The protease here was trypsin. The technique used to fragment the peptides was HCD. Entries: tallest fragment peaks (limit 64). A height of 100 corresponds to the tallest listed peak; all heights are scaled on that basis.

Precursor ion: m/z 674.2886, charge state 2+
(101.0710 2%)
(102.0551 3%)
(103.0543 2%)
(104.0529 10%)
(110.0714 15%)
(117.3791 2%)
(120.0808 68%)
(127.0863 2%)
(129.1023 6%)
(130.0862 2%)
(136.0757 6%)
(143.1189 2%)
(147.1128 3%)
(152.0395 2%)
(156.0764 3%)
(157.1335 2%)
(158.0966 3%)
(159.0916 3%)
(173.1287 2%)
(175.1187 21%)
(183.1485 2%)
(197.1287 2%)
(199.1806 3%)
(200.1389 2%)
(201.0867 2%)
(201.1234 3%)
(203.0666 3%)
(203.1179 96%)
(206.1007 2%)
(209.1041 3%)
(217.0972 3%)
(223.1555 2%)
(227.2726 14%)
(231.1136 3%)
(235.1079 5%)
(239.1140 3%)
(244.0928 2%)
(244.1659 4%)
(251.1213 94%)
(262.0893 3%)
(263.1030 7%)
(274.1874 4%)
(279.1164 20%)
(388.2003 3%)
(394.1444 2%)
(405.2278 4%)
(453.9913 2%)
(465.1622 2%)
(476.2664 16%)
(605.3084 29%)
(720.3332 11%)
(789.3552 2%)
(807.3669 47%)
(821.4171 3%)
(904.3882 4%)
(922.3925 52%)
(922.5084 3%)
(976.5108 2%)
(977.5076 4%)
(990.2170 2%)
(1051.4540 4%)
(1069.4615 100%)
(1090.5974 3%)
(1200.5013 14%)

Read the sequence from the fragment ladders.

From precursor m/z 674.2886 and charge 2+, the neutral mass comes to 1346.563 Da.

From a start of water plus a proton (19.018), the y ions read from the C-terminal end:
y1 175.1187: +156.1009 = R
y2 274.1874: +99.0687 = V
y3 405.2278: +131.0404 = M
y4 476.2664: +71.0386 = A
y5 605.3084: +129.0420 = E
y6 720.3332: +115.0248 = D
y7 807.3669: +87.0337 = S
y8 922.3925: +115.0256 = D
y9 1069.4615: +147.0690 = F
y10 1200.5013: +131.0398 = M
Difference between MH+ and the last y ion: 147.07 = F

The peptide that matches is FMFDSDEAMVR, with a calculated mass of 1346.564 Da.

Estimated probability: 0.99
Annotated peaks: y9 = 1069.4615 | a2 = 251.1213 | imm F = 120.0808 | y8 = 922.3925 | y7 = 807.3669 | y5 = 605.3084 | y1 = 175.1187 | b2 = 279.1164 | y4 = 476.2664 | y10 = 1200.5013 | y6 = 720.3332 | imm M = 104.0529 | int. FD = 263.1030 | int. FD-CO = 235.1079 | y3 = 405.2278 | y2 = 274.1874 | y9-H2O = 1051.4540 | y8-H2O = 904.3882 | y3-NH3 = 388.2003 | int. DS = 203.0666 | imm E = 102.0551 | int. FDSD = 465.1622 | y7-H2O = 789.3552 | int. MFD = 394.1444 | int. EA = 201.0867